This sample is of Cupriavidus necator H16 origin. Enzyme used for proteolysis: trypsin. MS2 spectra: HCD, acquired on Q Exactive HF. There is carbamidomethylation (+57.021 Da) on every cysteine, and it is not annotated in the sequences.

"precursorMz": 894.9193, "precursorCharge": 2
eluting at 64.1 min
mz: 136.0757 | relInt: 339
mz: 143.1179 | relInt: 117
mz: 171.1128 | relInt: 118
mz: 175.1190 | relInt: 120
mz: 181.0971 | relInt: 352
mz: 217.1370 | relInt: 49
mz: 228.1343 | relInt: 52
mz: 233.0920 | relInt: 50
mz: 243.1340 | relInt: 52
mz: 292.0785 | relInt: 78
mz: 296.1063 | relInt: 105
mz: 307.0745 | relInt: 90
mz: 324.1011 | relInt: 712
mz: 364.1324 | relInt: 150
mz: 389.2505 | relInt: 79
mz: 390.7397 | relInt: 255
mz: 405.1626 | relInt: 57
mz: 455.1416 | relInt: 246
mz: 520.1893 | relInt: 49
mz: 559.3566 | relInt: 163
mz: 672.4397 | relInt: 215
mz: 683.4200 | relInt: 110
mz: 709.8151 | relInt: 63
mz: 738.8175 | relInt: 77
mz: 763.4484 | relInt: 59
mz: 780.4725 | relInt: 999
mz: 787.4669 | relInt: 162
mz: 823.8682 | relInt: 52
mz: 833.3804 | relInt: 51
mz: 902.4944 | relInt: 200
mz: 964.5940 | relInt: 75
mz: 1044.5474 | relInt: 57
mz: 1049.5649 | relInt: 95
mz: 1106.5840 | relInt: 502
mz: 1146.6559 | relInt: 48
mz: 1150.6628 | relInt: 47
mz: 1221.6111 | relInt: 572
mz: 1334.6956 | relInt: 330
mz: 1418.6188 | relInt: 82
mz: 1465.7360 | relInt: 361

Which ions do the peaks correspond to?
y1 175.12, y3 389.25, y5 559.36, y6 672.44, y7 787.47, y8 902.49, y9 1049.56, y10 1106.58, y11 1221.61, y12 1334.70, y13 1465.74, b2 324.10, b3 455.14, a2 296.11, internal-IG-CO 143.12, internal-IG 171.11, internal-CM 292.08, internal-CML 405.16, internal-CMLN[Deamidated] 520.19, imm Y 136.08

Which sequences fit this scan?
{"YCMLN[Deamidated]GFDDIGLTLR": "99%"}

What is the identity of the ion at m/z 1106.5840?
The signal at m/z 1106.5840 is annotated y10: the last 10 residues (GFDDIGLTLR), charge 1+.

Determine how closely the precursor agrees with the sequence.
Calc. m/z 894.9184, error +1.0 ppm.

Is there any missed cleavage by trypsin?
Zero.

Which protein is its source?
3-isopropylmalate dehydratase small subunit (leuD, Q0K8G9), residues 177 to 191.